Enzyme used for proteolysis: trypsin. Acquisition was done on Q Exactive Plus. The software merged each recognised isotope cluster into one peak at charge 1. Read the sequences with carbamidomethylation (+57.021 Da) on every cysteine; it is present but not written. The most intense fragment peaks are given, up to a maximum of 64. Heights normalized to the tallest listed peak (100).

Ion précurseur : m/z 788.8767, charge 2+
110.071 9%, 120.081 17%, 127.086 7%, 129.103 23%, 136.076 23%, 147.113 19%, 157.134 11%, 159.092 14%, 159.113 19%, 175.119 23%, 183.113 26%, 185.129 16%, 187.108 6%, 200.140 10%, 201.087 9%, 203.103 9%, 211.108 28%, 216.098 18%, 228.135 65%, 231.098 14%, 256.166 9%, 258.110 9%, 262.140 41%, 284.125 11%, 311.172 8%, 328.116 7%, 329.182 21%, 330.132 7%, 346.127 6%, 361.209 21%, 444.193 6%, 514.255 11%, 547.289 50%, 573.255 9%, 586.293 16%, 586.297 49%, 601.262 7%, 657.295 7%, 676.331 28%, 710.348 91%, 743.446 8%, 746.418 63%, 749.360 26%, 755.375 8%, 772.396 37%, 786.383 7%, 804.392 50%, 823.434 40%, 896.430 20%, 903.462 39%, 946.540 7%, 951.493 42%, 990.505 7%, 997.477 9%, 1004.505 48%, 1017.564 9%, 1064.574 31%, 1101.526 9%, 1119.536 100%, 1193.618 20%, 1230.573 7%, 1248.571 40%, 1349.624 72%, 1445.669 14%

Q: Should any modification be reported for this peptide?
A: Modifications to report: none.

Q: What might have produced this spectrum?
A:
- LNTEDTVQEWVDK - 99%

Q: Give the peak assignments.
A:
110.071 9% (?), 120.081 17% (?), 127.086 7% (?), 129.103 23% (y1-H2O), 136.076 23% (?), 147.113 19% (y1), 157.134 11% (?), 159.092 14% (immonium W), 159.113 19% (?), 175.119 23% (?), 183.113 26% (?), 185.129 16% (?), 187.108 6% (?), 200.140 10% (a2), 201.087 9% (?), 203.103 9% (int TE-CO), 211.108 28% (b2-NH3), 216.098 18% (int NT), 228.135 65% (b2), 231.098 14% (int TE), 256.166 9% (?), 258.110 9% (int QE), 262.140 41% (y2), 284.125 11% (?), 311.172 8% (b3-H2O), 328.116 7% (int TED-H2O), 329.182 21% (b3), 330.132 7% (?), 346.127 6% (int TED), 361.209 21% (y3), 444.193 6% (?), 514.255 11% (?), 547.289 50% (y4), 573.255 9% (b5), 586.293 16% (?), 586.297 49% (?), 601.262 7% (?), 657.295 7% (?), 676.331 28% (y5), 710.348 91% (?), 743.446 8% (?), 746.418 63% (?), 749.360 26% (?), 755.375 8% (?), 772.396 37% (?), 786.383 7% (y6-H2O), 804.392 50% (y6), 823.434 40% (?), 896.430 20% (?), 903.462 39% (y7), 946.540 7% (?), 951.493 42% (?), 990.505 7% (?), 997.477 9% (?), 1004.505 48% (y8), 1017.564 9% (?), 1064.574 31% (?), 1101.526 9% (y9-H2O), 1119.536 100% (y9), 1193.618 20% (?), 1230.573 7% (y10-H2O), 1248.571 40% (y10), 1349.624 72% (y11), 1445.669 14% (y12-H2O)

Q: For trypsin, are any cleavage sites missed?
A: There are none.

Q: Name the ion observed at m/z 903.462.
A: That's y7 at m/z 903.462, in other words the last 7 residues (VQEWVDK), charge 1+.

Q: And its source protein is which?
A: Tyrosine--tRNA ligase (tyrS, A0AB37VG51), residues 91 to 103.